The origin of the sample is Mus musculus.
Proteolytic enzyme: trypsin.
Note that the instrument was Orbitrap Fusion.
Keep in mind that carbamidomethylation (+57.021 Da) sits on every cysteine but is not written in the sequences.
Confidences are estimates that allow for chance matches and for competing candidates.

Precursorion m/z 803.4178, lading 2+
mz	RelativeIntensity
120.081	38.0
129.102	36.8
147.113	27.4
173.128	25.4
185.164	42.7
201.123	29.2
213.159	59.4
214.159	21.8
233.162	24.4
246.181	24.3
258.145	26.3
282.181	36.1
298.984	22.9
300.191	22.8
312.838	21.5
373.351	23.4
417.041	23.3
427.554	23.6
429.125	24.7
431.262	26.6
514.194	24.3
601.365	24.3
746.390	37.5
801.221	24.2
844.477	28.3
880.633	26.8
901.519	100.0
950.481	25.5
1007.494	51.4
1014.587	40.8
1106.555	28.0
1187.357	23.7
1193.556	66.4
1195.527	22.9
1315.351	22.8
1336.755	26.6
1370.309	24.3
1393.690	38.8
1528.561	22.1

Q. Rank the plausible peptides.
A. VLSIGEGGFWEGQVK
How sure: 99%
Alternatives: none found

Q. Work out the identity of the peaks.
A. 147.11 = y1, 246.18 = y2, 431.26 = y4, 746.39 = y6, 950.48 = y8, 1007.49 = y9, 1193.56 = y11, 1393.69 = y13, 213.16 = b2, 300.19 = b3, 129.10 = y1-H2O, 282.18 = b3-H2O, 185.16 = a2, 173.13 = int. LS-CO, 201.12 = int. LS, 258.15 = int. SIG, 120.08 = immonium F

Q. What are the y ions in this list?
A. y1, y2, y4, y6, y8, y9, y11 and y13.

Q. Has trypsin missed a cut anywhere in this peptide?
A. Count: 0.

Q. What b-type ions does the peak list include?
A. b2 and b3.

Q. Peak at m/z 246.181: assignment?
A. For m/z 246.181, the assignment is y2: the last 2 residues (VK), charge 1+.